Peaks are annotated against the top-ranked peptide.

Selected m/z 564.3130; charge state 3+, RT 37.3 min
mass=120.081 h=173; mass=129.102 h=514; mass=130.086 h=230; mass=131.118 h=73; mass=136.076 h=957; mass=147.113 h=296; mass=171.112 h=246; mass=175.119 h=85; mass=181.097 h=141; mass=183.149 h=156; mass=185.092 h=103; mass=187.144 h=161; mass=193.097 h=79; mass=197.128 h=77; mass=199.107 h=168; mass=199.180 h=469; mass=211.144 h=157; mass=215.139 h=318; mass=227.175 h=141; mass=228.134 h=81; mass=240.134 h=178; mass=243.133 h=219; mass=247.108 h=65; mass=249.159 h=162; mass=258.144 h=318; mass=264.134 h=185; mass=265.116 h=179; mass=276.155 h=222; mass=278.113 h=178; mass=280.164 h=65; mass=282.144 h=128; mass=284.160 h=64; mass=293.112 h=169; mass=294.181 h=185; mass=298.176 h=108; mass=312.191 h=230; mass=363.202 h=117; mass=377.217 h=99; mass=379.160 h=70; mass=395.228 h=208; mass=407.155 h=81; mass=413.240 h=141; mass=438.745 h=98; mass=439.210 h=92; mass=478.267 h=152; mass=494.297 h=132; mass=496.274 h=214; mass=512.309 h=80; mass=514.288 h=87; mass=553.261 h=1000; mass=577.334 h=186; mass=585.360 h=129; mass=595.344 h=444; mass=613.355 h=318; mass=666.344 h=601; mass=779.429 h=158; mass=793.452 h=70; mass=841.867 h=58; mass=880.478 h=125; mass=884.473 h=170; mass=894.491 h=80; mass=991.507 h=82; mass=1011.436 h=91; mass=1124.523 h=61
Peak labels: 147.113: y1 +K, 276.155: y2 +E, 553.261: y5 +GGY, 666.344: y6 +L, 779.429: y7 +L, 880.478: y8 +T, 199.107: b2 +TP, 312.191: b3 +L, 413.240: b4 +T, 514.288: b5 +T, 613.355: b6 +V, 129.102: y1-H2O, 130.086: y1-NH3, 258.144: y2-H2O, 181.097: b2-H2O, 294.181: b3-H2O, 395.228: b4-H2O, 496.274: b5-H2O, 595.344: b6-H2O, 894.491: b9-H2O, 171.112: a2, 585.360: a6, 183.149: int PL-CO, 187.144: int LT-CO, 197.128: int VP, 199.180: int LL-CO, 211.144: int PL, 215.139: int LT, 227.175: int LL, 228.134: int LGG, 265.116: int YE-CO, 278.113: int GGY, 280.164: int TVP-H2O, 293.112: int YE, 298.176: int TVP, 407.155: int GGYE, 512.309: int PLTTV, 136.076: imm(Y)
Call: TPLTTVPTTLLGGYEK
Match confidence: 0.98
Mods: none; Molecular formula: C77H127N17O25; Precursor mass error: -1.0 ppm; Matched intensity: 76%; Bond coverage: 11 of 15; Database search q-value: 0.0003; Protein's organism: Saccharomyces cerevisiae; Neutral mass: 1689.917 Da

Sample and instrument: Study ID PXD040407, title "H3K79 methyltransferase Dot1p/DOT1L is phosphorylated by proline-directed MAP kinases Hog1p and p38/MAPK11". The sample originates from Saccharomyces cerevisiae. Recorded for this sample: material: purified Dot1p protein (gel band). Digest: trypsin. These spectra were measured on Q Exactive HF.